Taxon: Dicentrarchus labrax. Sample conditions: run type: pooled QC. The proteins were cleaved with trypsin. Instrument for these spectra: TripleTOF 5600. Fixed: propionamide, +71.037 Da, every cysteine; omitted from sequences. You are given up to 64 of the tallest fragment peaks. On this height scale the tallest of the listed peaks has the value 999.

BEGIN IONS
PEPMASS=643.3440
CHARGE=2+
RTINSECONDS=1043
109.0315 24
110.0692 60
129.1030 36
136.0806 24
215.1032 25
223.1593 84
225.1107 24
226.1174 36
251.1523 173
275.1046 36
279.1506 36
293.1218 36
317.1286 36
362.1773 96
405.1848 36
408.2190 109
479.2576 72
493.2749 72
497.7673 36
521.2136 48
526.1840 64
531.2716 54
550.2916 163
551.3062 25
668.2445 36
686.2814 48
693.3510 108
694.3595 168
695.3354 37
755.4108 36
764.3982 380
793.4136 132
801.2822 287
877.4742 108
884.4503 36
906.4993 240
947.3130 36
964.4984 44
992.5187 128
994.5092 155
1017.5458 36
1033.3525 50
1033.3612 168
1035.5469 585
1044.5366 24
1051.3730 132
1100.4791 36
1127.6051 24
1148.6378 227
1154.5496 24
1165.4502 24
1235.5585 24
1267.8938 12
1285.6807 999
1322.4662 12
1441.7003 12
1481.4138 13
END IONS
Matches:
#1 HLEIVYEINR, probability 90%
PTMs: none
Theoretical neutral mass: 1284.6826 Da
Mass error: -7.1 ppm
Explained intensity: 34%
Backbone bonds with an ion: 7 of 9
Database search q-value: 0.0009
Residues whose order the peaks leave open: I8-R10
Matched peaks: 110.0692 -> H immonium, 223.1593 -> a2, 251.1523 -> b2, 362.1773 -> b3-H2O, 493.2749 -> b4, 694.3595 -> y5, 755.4108 -> b6, 793.4136 -> y6, 884.4503 -> b7, 906.4993 -> y7, 1017.5458 -> y8-H2O, 1035.5469 -> y8, 1148.6378 -> y9